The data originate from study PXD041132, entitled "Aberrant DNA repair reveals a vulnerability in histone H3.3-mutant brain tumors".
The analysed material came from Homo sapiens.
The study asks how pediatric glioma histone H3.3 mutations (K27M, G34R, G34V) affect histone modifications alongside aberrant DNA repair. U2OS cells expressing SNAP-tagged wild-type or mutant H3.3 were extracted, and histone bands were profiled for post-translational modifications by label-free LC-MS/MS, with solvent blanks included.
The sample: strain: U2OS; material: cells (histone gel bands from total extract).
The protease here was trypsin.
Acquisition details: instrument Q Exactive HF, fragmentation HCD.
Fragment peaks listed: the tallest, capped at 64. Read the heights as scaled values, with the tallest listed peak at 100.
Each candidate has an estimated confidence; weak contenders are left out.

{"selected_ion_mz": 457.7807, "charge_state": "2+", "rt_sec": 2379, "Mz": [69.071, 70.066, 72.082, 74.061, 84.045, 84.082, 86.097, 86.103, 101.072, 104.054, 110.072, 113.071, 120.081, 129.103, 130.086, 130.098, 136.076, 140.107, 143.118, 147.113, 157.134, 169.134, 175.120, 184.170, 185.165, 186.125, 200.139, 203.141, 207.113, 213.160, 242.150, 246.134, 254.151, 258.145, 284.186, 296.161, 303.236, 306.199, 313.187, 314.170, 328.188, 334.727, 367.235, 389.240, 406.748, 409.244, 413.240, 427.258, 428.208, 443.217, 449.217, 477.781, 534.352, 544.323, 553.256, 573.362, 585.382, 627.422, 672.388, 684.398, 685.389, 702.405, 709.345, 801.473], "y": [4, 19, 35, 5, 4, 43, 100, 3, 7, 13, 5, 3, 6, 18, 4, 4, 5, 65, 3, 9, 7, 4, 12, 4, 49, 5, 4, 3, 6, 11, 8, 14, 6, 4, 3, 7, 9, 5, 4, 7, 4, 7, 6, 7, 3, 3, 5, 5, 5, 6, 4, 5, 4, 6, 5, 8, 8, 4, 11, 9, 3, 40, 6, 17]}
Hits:
1. IVEK[Propionyl]LEK, 85%
2. something unlisted, 15%
Calculated monoisotopic mass: 913.5484 Da
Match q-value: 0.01
Residues the ladder does not order: L5-E6
Identified fragments: 147.113 (y_1); 389.240 (y_3); 573.362 (y_4); 702.405 (y_5); 801.473 (y_6); 213.160 (b_2); 129.103 (y_1-H2O); 130.086 (y_1-NH3); 258.145 (y_2-H2O); 684.398 (y_5-H2O); 185.165 (a_2); 296.161 (int EK[Propionyl]-H2O); 314.170 (int EK[Propionyl]); 409.244 (int EK[Propionyl]L-H2O); 413.240 (int VEK[Propionyl]); 427.258 (int EK[Propionyl]L); 72.082 (Imm-V); 84.045 (Imm-E-H2O); 84.082 (Imm-K-NH3); 86.097 (Imm-L/I)